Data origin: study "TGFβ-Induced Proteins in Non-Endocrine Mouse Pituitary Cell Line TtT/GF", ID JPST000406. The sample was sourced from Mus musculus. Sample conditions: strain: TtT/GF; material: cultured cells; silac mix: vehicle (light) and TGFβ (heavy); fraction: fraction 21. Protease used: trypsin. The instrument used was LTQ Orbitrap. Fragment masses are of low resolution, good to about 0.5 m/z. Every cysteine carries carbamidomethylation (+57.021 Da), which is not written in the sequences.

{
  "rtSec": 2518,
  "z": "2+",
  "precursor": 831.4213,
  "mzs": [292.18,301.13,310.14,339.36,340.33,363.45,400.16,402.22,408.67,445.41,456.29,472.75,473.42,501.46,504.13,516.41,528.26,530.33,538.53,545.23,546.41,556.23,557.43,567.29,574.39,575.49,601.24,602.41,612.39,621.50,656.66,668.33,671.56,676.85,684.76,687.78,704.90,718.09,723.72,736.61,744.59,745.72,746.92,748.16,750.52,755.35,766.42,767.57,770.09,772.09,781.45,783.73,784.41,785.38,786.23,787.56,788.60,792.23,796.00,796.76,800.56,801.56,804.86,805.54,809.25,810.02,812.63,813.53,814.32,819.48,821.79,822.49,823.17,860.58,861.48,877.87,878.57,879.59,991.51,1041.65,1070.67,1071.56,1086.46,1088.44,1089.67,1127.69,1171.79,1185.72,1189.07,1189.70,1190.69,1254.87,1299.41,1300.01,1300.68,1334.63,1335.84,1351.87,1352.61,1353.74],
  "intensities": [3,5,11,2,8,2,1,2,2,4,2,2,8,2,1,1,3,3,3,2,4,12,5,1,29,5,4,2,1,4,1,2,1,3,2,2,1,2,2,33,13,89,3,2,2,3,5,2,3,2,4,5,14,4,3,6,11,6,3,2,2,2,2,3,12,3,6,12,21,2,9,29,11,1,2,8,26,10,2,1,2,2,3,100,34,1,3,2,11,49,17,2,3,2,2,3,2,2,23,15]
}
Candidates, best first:
1. TAHYTPLPCGSNPLK(+6): high
Molecular formula: C67[13C]6H114N20O22S
Calculated monoisotopic mass: 1660.8339 Da
Cleavages seen: 7 of 14
Labelled peaks: y10+ 1088.44; y13++ 745.72; y11+ 1189.70; y13-H2O++ 736.61; precursor-H2O++ 822.49; b5+ 574.39; y8+ 878.57; y12+ 1352.61; y11+ iso1 1190.69; y12+ iso1 1353.74; b7+ 784.41; b5-H2O+ 556.23; b3+ 310.14; y8+ iso1 879.59; b4+ 473.42; b5+ iso1 575.49; b7-H2O+ 766.42; y7+ 781.45; y6+ 621.50; b7+ iso1 785.38; y12++ 676.85; y11-H2O+ 1171.79; y12-H2O+ 1334.63; b3-H2O+ 292.18; y8-NH3+ 861.48; b7-H2O+ iso1 767.57